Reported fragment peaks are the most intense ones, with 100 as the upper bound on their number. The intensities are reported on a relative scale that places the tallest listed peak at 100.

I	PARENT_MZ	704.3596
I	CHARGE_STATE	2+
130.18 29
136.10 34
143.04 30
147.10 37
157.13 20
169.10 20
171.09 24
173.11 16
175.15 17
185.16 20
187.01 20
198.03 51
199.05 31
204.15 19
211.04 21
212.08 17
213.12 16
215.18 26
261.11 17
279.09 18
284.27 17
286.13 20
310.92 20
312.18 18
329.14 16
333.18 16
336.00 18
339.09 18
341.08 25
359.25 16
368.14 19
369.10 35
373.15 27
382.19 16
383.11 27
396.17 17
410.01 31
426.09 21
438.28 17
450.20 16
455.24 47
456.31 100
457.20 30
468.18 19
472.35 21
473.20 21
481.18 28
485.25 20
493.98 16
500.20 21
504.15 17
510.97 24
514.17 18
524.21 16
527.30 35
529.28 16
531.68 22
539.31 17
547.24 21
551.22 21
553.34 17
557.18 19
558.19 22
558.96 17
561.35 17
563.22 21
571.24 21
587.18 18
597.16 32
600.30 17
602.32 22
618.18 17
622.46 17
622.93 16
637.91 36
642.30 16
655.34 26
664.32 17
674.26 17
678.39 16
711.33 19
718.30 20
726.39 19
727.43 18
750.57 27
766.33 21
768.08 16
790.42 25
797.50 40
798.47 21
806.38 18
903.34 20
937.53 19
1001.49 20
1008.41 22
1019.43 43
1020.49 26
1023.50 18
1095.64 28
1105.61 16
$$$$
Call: MM(+15.99)GFQAAGAAPIVK [50%] / M(+15.99)MGFQAAGAAPIVK [50%]
Positional isomers that this scan does not fully resolve.
Protein match: Threonine synthase (Tery_0140, Q11A39); Location: 234-247; Neutral mass: 1406.705 Da
What each peak is for the leading candidate: y1 (147.10); y3 (359.25); y4 (456.31); y5 (527.30); y7 (655.34); y8 (726.39); y9 (797.50); b2 (279.09); b3 (336.00); y4-H2O (438.28); b2-H2O (261.11); b6-H2O (664.32); y4 iso1 (457.20); y9 iso1 (798.47)

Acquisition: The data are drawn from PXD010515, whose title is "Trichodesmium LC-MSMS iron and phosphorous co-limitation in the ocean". The biological material was derived from Trichodesmium erythraeum IMS101. Recorded for this sample: strain: IMS101. The protease here was trypsin. MS used: Orbitrap Fusion. Fragment tolerance: 0.5 m/z.